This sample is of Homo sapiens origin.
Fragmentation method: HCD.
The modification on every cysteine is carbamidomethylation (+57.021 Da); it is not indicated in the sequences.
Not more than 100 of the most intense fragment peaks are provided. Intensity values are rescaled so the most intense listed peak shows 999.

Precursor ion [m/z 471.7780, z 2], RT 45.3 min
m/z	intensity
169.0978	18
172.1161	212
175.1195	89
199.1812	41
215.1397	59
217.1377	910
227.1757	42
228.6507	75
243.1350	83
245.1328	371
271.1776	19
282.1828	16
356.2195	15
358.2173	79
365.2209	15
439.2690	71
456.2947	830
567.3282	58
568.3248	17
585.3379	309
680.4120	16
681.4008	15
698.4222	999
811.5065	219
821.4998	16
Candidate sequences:
1. MLLEPALR, secure, 99%
PTMs: none; Monoisotopic mass: 941.5368 Da; Precursor mass error: +4.9 ppm; Matched intensity: 94%; Neutral mass: 941.541 Da; Residues whose order the peaks leave open: P5-L7
Peak identities: 169.0978 = internal-PA, 175.1195 = y1, 199.1812 = internal-LL-CO, 215.1397 = internal-LE-CO, 217.1377 = a2, 227.1757 = internal-LL, 228.6507 = y4++, 243.1350 = internal-LE, 245.1328 = b2, 271.1776 = y2-NH3, 282.1828 = internal-PAL, 356.2195 = internal-LLE, 358.2173 = b3, 439.2690 = y4-NH3, 456.2947 = y4, 567.3282 = y5-H2O, 585.3379 = y5, 680.4120 = y6-H2O, 681.4008 = y6-NH3, 698.4222 = y6, 811.5065 = y7